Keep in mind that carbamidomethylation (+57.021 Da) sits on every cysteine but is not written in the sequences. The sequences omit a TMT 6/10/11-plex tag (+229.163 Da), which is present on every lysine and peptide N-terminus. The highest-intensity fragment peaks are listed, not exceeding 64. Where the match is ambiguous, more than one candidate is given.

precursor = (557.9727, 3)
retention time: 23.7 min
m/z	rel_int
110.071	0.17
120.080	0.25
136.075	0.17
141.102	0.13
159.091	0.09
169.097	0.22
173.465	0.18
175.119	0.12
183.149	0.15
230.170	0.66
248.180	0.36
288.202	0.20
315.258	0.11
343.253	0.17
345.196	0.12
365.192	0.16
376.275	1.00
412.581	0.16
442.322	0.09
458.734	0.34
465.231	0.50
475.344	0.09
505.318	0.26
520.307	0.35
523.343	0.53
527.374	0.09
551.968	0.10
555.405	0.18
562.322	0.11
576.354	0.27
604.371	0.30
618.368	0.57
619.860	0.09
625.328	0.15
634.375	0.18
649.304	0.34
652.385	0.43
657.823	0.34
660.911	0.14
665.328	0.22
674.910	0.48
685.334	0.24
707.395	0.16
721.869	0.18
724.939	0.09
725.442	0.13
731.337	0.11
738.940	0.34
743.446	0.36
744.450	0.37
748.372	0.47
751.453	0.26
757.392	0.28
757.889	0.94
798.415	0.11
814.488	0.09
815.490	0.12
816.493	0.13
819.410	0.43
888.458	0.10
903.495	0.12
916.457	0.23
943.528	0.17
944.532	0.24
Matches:
  ILASEAEMAEK with a sodium ion in place of a proton (+21.982 Da) (unlocalised) [probable, 90%]
From protein: Prohibitin-like protein (CTHT_0041710, G0SAB8) | Position in protein: 278-288
Fragment assignments: tag ion (230.170), a1 (315.258), b1 (343.253), y4-H2O++ (345.196), y1 (376.275), y6++ (465.231), y2 (505.318), b3 (527.374), precursor-H2O+++ (551.968), y3 (576.354), y10++ (665.328), y4 (707.395), b5-H2O (725.442), b5 (743.446), b6 (814.488)

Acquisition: Species of origin: Thermochaetoides thermophila. Sample conditions: strain: CGMCC 3.17990; material: mycelium; medium: CCM medium; time: 3 days growth; temperature: 30, 50 and 55 °C mixed in one TMT set; fraction: 8. The protease here was trypsin. The spectra come from Q Exactive Plus, and fragmentation was by HCD.